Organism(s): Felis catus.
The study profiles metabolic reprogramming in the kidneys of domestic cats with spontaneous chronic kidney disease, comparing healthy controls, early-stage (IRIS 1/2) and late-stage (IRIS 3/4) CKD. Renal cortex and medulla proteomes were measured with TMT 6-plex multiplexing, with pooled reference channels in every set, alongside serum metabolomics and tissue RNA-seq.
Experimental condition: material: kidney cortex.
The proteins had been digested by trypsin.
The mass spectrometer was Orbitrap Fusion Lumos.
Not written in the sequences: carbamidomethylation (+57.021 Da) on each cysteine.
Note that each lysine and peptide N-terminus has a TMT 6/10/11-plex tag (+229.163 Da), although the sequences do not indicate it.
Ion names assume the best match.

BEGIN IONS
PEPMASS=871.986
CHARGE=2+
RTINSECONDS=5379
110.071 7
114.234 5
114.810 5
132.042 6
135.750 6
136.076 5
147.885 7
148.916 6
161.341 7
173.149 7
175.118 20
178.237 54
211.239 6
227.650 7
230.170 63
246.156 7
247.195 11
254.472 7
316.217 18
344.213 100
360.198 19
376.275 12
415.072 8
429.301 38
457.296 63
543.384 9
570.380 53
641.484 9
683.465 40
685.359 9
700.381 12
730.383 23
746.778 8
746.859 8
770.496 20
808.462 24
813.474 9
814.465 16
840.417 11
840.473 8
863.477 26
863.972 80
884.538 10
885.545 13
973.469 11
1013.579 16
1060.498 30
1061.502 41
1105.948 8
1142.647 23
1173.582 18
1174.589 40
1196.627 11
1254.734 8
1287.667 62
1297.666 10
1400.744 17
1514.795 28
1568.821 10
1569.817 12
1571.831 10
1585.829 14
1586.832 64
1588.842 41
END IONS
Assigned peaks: y1 at 175.118, whole tag at 230.170, y2 at 246.156, a1 at 316.217, b1 at 344.213, y3 at 360.198, a2 at 429.301, b2 at 457.296, b3 at 570.380, b4 at 683.465, y12++ at 700.381, y6 at 730.383, b5 at 770.496, p-NH3++ at 863.477, b6 at 884.538, y8 at 973.469, b7 at 1013.579, y9 at 1060.498, y10 at 1173.582, b9 at 1254.734
Peptide call: NILLSNEQLENAR 99%
Protein match: Sideroflexin-1 (SFXN1, A0ABI7ZSE8) | Location: 51-63 | Taxon: Felis catus | Neutral mass: 1741.957 Da